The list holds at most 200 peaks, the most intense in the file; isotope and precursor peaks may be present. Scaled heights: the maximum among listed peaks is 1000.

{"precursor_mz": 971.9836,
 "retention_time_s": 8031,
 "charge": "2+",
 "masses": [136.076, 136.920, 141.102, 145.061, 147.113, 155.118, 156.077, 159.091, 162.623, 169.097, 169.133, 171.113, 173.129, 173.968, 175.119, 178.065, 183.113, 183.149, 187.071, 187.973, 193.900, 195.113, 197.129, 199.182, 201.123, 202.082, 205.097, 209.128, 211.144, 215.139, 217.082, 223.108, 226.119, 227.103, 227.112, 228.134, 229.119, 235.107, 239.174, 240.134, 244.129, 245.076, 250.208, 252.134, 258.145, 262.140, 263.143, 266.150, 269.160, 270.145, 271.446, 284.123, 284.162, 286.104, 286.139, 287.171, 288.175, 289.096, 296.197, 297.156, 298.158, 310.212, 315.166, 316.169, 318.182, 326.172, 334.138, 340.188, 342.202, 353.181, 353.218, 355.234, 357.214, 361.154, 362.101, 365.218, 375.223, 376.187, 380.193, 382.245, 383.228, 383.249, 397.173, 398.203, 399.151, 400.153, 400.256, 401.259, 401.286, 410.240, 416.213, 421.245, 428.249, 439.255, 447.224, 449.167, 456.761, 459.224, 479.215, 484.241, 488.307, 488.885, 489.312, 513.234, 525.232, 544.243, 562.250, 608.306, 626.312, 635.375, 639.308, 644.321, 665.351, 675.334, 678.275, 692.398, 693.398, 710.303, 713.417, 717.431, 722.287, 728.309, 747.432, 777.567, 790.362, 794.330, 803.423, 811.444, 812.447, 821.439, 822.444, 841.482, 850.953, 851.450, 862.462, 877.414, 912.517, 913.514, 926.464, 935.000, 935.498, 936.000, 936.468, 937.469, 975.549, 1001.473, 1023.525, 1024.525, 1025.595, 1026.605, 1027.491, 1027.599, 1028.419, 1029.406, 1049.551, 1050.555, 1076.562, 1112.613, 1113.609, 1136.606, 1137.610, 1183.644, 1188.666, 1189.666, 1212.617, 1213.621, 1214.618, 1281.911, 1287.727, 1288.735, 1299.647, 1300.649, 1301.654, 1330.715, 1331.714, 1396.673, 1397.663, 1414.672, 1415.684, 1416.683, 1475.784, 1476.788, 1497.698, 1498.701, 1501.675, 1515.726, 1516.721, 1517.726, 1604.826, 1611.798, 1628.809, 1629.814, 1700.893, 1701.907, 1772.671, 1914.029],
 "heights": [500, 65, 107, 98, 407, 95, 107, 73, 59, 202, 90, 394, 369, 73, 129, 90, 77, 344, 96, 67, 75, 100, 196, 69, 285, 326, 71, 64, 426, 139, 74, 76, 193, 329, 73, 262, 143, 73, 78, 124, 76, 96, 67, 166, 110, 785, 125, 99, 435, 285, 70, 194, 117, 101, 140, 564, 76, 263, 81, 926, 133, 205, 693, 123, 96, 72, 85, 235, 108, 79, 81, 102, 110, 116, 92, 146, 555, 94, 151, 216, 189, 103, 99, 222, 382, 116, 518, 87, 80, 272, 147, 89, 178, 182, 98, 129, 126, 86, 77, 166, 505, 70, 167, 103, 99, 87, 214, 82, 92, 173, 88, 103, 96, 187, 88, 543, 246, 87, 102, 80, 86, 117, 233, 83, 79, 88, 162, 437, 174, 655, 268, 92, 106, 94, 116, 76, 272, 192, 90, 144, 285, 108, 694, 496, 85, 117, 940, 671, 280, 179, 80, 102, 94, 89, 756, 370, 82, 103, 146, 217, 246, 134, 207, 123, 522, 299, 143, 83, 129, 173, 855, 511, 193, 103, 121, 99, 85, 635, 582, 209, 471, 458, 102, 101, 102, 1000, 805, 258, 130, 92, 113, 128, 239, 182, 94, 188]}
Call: LGGSLTDSYLDEGFLLDK
Confidence: firm, 99%
PTMs: none
Formula: C87H135N19O31
Calculated monoisotopic mass: 1941.9571 Da
Mass error: -2.3 ppm
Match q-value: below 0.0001
Source protein: T-complex protein 1 subunit beta (cct2, A0A8C4HNT2)
Position in protein: 206-223
Organism: Dicentrarchus labrax
Measured neutral mass: 1941.953 Da
Annotation:
* 147.113 = y1
* 262.140 = y2
* 375.223 = y3
* 488.307 = y4
* 635.375 = y5
* 692.398 = y6
* 821.439 = y7
* 936.468 = y8
* 1049.551 = y9
* 1212.617 = y10
* 1299.647 = y11
* 1414.672 = y12
* 1515.726 = y13
* 1628.809 = y14
* 171.113 = b2
* 228.134 = b3
* 315.166 = b4
* 428.249 = b5
* 644.321 = b7
* 244.129 = y2-H2O
* 357.214 = y3-H2O
* 803.423 = y7-H2O
* 1396.673 = y12-H2O
* 1497.698 = y13-H2O
* 297.156 = b4-H2O
* 410.240 = b5-H2O
* 626.312 = b7-H2O
* 287.171 = a4
* 400.256 = a5
* 145.061 = internal-GS
* 173.129 = internal-SL-CO
* 183.113 = internal-SL-H2O
* 187.071 = internal-EG
* 197.129 = internal-LT-H2O
* 201.123 = internal-SL
* 202.082 = internal-GGS
* 205.097 = internal-GF
* 215.139 = internal-LT
* 217.082 = internal-TD
* 229.119 = internal-LD
* 240.134 = internal-GSL-H2O
* 245.076 = internal-DE
* 258.145 = internal-GSL
* 318.182 = internal-GFL
* 334.138 = internal-EGF
* 342.202 = internal-LLD
* 447.224 = internal-EGFL
* 449.167 = internal-DEGF
* 479.215 = internal-DSYL
* 136.076 = imm Y
* 263.143 = y2 13C
* 288.175 = a4 13C
* 298.158 = b4-H2O 13C
* 316.169 = b4 13C
* 401.259 = a5 13C
* 489.312 = y4 13C
* 693.398 = y6 13C
* 822.444 = y7 13C
* 937.469 = y8 13C
* 1050.555 = y9 13C
* 1213.621 = y10 13C
* 1214.618 = y10 13C2
* 1300.649 = y11 13C
* 1301.654 = y11 13C2
* 1415.684 = y12 13C
* 1416.683 = y12 13C2
* 1498.701 = y13-H2O 13C
* 1516.721 = y13 13C
* 1517.726 = y13 13C2
* 1629.814 = y14 13C

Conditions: The analysed material came from Dicentrarchus labrax. Recorded for this sample: material: liver; time: 85 days of feeding. Enzymatic digestion was performed using trypsin. The mass spectrometer was Q Exactive.